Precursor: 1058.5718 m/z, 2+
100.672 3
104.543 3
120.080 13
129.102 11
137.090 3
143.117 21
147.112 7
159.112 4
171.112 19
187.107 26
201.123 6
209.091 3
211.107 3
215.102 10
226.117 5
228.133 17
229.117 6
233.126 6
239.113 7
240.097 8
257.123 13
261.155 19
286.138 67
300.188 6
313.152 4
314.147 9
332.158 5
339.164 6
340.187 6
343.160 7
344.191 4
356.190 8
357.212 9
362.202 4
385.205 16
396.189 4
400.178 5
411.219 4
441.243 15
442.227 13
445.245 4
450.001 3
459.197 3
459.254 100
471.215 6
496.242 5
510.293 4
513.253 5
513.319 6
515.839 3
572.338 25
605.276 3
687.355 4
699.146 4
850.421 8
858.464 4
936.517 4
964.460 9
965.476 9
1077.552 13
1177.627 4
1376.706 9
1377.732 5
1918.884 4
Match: no reliable match
Precursor neutral mass: 2115.129 Da

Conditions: Material from Saccharomycopsis capsularis was analysed. Conditions of this sample: strain: NRRL Y-17639; genotype: tRNA-Leu(CAG) deletion; material: cells; treatment: sporulation condition; medium: YM agar; time: 24 days at 25 °C. Protease used: trypsin. Instrument | Q Exactive. Fragment peaks have been charge-reduced to 1+ wherever their charge could be determined.